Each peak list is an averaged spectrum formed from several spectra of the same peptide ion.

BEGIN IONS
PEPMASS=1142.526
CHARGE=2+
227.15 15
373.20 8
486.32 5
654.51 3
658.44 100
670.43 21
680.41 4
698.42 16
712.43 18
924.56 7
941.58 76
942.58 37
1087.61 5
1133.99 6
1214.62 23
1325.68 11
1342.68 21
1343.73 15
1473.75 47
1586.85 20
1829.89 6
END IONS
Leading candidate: VPEEGWIMQDGTPWPGNNTR, probability 0.90
Formula: C100H146N28O32S
Bond coverage: 7 of 19
Assignments: {"y3-NH3": 373.20, "y4-H2O": 486.32, "y6": 658.44, "a6": 670.43, "b6-H2O": 680.41, "b6": 698.42, "y8": 941.58, "y11": 1214.62, "b12-H2O or y12-NH3": 1325.68, "y12": 1342.68, "b12": 1343.73, "y13": 1473.75, "y14": 1586.85, "y16": 1829.89}

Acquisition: The sample material stems from Zea mays. The fragmentation method was HCD. Low-resolution MS/MS; allow 0.5 m/z on fragment masses.